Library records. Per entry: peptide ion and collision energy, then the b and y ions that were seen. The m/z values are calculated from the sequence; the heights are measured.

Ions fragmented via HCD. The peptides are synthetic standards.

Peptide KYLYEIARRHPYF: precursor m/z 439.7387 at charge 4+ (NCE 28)
- 166.086/83 y1
- 292.166/10 b2
- 329.150/7 y2
- 353.866/4 y8^3
- 398.565/1 b9^3
- 405.250/38 b3
- 426.202/9 y3
- 438.235/1 y6^2
- 444.251/12 b10^3
- 451.235/4 y10^3
- 473.754/37 y7^2
- 476.602/6 b11^3
- 530.296/100 y8^2
- 530.956/43 b12^3
- 543.284/2 y12^3
- 568.313/19 b4
- 594.817/96 y9^2
- 597.343/7 b9^2
- 676.349/40 y10^2
- 697.356/4 b5
- 719.362/2 y5
- 732.891/14 y11^2

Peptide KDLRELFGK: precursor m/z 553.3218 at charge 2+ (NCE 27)
- 147.113/21 y1
- 204.134/35 y2
- 244.129/42 b2
- 351.203/17 y3
- 431.761/100 y7^2
- 451.758/9 b7^2
- 464.287/6 y4
- 480.269/9 b8^2
- 489.274/52 y8^2
- 513.314/3 b4
- 593.329/4 y5
- 642.357/8 b5
- 749.430/4 y6
- 755.441/14 b6
- 862.515/67 y7
- 902.509/33 b7
- 959.531/23 b8
- 977.541/48 y8

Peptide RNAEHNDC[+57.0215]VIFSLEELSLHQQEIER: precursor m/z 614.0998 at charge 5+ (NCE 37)
- 175.119/29 y1
- 304.162/9 y2
- 304.649/4 b5^2
- 361.670/11 b6^2
- 417.246/6 y3
- 419.184/48 b7^2
- 470.236/40 y7^2
- 471.231/13 b4
- 499.199/100 b8^2
- 526.778/7 y8^2
- 546.288/8 y4
- 548.733/80 b9^2
- 570.294/19 y9^2
- 605.275/35 b10^2
- 608.290/12 b5
- 626.836/13 y10^2
- 674.347/18 y5
- 678.809/4 b11^2
- 691.357/16 y11^2
- 722.333/9 b6
- 755.878/14 y12^2
- 802.405/40 y6
- 837.360/10 b7
- 939.464/34 y7
- 1052.548/9 y8
- 1096.459/7 b9
- 1139.580/14 y9
- 1252.664/5 y10

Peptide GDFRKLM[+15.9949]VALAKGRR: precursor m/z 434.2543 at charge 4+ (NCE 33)
- 130.085/2 y3^3
- 173.056/7 b2
- 175.119/70 y1
- 258.672/7 y4^2
- 294.190/21 y5^2
- 350.732/33 y6^2
- 359.206/15 b6^2
- 386.251/100 y7^2
- 388.242/20 y3
- 435.785/76 y8^2
- 472.298/7 y12^3
- 476.225/5 b4
- 509.303/19 y9^2
- 516.336/6 y4
- 521.321/11 y13^3
- 574.318/44 b10^2
- 604.320/19 b5
- 717.404/6 b6

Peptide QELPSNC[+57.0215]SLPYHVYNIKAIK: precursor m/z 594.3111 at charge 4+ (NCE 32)
- 147.113/12 y1
- 258.108/17 b2
- 260.197/10 y2
- 331.234/13 y3
- 362.554/1 y9^3
- 371.193/25 b3
- 425.263/2 y7^2
- 449.259/15 y11^3
- 459.329/6 y4
- 468.245/3 b4
- 474.797/1 y8^2
- 486.954/2 y12^3
- 543.327/35 y9^2
- 555.277/7 b5
- 569.308/4 y14^3
- 572.413/3 y5
- 624.859/11 y10^2
- 636.333/1 y16^3
- 668.684/23 y17^3
- 673.385/100 y11^2
- 686.456/6 y6
- 706.379/1 y18^3
- 729.927/23 y12^2
- 773.443/24 y13^2
- 829.351/1 b7
- 849.519/27 y7
- 853.458/10 y14^2
- 910.480/5 y15^2
- 916.383/3 b8
- 948.588/21 y8
- 953.996/6 y16^2
- 1002.522/2 y17^2
- 1085.647/10 y9
- 1248.710/3 y10
- 1345.763/6 y11

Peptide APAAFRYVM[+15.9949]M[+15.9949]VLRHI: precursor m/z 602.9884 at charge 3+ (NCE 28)
- 132.102/8 y1
- 169.097/29 b2
- 240.134/14 b3
- 269.161/3 y2
- 311.171/5 b4
- 392.729/3 y6^2
- 438.740/2 b8^2
- 466.246/3 y7^2
- 512.258/7 b9^2
- 538.346/6 y4
- 585.775/5 b10^2
- 597.312/5 y9^2
- 675.363/7 y10^2
- 748.897/31 y11^2
- 769.902/3 b13^2
- 784.415/45 y12^2
- 819.934/100 y13^2
- 838.432/8 b14^2
- 868.460/14 y14^2
- 876.473/4 b8